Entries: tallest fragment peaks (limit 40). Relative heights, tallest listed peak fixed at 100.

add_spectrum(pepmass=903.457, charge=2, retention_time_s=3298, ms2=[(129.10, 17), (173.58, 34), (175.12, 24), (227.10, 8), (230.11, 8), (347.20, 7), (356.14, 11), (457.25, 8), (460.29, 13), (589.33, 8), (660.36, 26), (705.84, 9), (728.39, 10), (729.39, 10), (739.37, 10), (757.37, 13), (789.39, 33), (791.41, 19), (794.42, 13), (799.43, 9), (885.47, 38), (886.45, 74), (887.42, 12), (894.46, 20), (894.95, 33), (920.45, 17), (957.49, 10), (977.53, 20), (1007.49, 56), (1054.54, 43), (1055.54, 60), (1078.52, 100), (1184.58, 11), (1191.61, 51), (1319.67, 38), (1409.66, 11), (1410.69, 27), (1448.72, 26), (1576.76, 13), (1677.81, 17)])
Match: KTQEQLASEMAELTAR - secure, 99%
Chemical formula: C74H128N22O28S
Calculated monoisotopic mass: 1804.8989 Da
Backbone bonds with an ion: 14 of 15
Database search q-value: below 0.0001
Protein match: Moesin (Msn, P26041)
Order not fixed by the main ion series: T14-A15
Interpreted peaks: 175.12 y1 | 230.11 internal TQ | 347.20 y3 | 460.29 y4 | 589.33 y5 | 660.36 y6 | 728.39 b6 | 791.41 y7 | 799.43 b7 | 886.45 b8 | 894.46 precursor-H2O 2+ | 894.95 precursor-NH3 2+ | 920.45 y8 | 1007.49 y9 | 1078.52 y10 | 1191.61 y11 | 1319.67 y12 | 1448.72 y13 | 1576.76 y14 | 1677.81 y15

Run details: Sampled organism(s): Mus musculus. The sample: material: lacrimal gland; strain: NOR/LtJ (NOD-derived); health: Sjögren's disease model (dry eye); time: 38 weeks of age; extract: urea lysate, S-Trap tryptic digest. The digestion used trypsin. Spectra were recorded on Orbitrap Fusion ETD using HCD fragmentation.